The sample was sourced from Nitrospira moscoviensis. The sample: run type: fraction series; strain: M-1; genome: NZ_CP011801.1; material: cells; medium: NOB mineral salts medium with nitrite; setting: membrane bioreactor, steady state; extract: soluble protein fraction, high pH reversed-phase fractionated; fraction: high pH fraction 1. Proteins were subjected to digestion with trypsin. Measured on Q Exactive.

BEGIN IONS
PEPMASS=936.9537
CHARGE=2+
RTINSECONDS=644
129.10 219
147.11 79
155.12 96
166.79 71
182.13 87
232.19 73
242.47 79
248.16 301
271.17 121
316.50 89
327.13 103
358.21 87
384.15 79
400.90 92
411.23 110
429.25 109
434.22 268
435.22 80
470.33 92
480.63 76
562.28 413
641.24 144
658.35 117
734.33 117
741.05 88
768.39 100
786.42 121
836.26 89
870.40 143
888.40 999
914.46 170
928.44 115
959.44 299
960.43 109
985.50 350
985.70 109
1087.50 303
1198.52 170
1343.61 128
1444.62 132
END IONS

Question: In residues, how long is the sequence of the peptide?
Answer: It contains 22 residues.

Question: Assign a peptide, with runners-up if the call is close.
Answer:
1) KAASATGAQGAAPGGN[+0.9840]GAGETK, probability 98%

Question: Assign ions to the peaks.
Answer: 129.10 y1-H2O, 147.11 y1, 182.13 b2-H2O, 248.16 y2, 271.17 b3, 327.13 int(PGGN[+0.9840]), 358.21 b4, 411.23 b5-H2O, 429.25 b5, 434.22 y4, 562.28 y6, 658.35 b8, 734.33 y8, 768.39 b9-H2O, 786.42 b9, 870.40 y10-H2O, 888.40 y10, 914.46 b11, 928.44 precursor-NH3++, 959.44 y11, 985.50 b12, 1087.50 y13, 1198.52 y14-NH3, 1343.61 y16